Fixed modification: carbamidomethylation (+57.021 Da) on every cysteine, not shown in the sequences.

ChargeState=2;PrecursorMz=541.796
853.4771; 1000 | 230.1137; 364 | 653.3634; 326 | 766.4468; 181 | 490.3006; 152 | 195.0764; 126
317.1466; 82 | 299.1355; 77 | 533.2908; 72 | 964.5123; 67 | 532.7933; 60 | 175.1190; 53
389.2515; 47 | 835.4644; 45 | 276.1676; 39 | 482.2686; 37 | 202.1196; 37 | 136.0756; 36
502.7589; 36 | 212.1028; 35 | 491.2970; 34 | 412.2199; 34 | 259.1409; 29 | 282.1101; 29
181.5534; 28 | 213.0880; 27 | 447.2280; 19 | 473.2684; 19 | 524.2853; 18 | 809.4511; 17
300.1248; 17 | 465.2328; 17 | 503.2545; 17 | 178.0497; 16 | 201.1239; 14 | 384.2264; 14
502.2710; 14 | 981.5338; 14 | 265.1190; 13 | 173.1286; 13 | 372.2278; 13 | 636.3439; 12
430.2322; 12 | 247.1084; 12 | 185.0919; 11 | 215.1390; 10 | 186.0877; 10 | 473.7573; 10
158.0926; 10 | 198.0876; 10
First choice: TGASRVHAAGR (prob. 0.60); TGASVRHAAGR (prob. 0.10)
Neutral mass: 1081.577 Da
Fragment ions for the leading candidate:
158.0926,y1-NH3
175.1190,y1
202.1196,a3
212.1028,b3-H2O
230.1137,b3
299.1355,b4-H2O
317.1466,b4
482.2686,y10-H2O(2+)
532.7933,precursor-H2O(2+)
533.2908,precursor-H2O(2+)+i
766.4468,y7
835.4644,y8-H2O
853.4771,y8
964.5123,y10-NH3
981.5338,y10

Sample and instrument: The sample was prepared from Homo sapiens. The peptides come from proteins digested with trypsin. Note that the data were acquired on Orbitrap Eclipse with HCD fragmentation.